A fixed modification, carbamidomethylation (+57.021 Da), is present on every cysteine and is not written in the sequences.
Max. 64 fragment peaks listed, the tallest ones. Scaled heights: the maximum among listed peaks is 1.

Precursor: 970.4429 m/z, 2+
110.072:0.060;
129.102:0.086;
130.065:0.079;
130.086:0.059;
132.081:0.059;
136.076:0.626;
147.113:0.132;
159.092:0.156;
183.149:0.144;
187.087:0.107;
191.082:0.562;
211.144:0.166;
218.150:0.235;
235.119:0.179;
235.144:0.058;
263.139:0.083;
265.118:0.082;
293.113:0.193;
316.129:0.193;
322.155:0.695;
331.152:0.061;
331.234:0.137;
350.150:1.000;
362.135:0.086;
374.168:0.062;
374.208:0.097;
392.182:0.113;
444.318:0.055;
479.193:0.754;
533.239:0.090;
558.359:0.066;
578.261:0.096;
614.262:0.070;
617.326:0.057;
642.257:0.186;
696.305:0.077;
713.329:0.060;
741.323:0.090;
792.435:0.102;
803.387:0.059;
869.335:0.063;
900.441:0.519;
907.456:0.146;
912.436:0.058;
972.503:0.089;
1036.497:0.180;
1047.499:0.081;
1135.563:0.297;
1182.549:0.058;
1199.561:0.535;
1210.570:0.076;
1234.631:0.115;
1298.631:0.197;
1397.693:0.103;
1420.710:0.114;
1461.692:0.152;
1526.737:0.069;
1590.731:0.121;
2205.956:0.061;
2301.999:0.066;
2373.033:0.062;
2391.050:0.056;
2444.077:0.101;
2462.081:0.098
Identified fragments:
ion	m/z
y1 +K	147.113
y2 +A	218.150
y3 +I	331.234
y4 +L	444.318
y5 +N	558.359
y7 +SM(ox)	792.435
y8 +D	907.456
y9 +E	1036.497
y10 +Y	1199.561
y11 +V	1298.631
y12 +Y	1461.692
y13 +E	1590.731
b2 +YW	350.150
b3 +E	479.193
b4 +Y	642.257
b5 +V	741.323
y1-H2O	129.102
y1-NH3	130.086
y9-CH4SO	972.503
y10-CH4SO	1135.563
y11-CH4SO	1234.631
y12-CH4SO	1397.693
y13-CH4SO	1526.737
a2	322.155
a4	614.262
a5	713.329
int(YV-CO)	235.144
int(YV)	263.139
int(EY-CO)	265.118
int(EY)	293.113
int(WE)	316.129
int(EYV-H2O)	374.168
int(EYV)	392.182
int(WEYV)	578.261
imm Y	136.076
imm W	159.092
Leading candidate: YWEYVYEDSM(ox)NLIAK
Match confidence: confident
PTMs: oxidation on M10 | Elemental formula: C90H126N18O28S | Error: +0.1 ppm | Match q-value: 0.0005 | Organism: Spodoptera frugiperda

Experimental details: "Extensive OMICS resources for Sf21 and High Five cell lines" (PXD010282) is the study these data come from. Organisms in this study: Spodoptera frugiperda and Trichoplusia ni. Conditions of this sample: strain: Sf21; material: cells; extract: tryptic peptides, high pH reversed-phase prefractionated; method: MaxQuant Andromeda peak list, HCD FTMS. Peptides were generated by digestion with trypsin. The software merged each recognised isotope cluster into one peak at charge 1.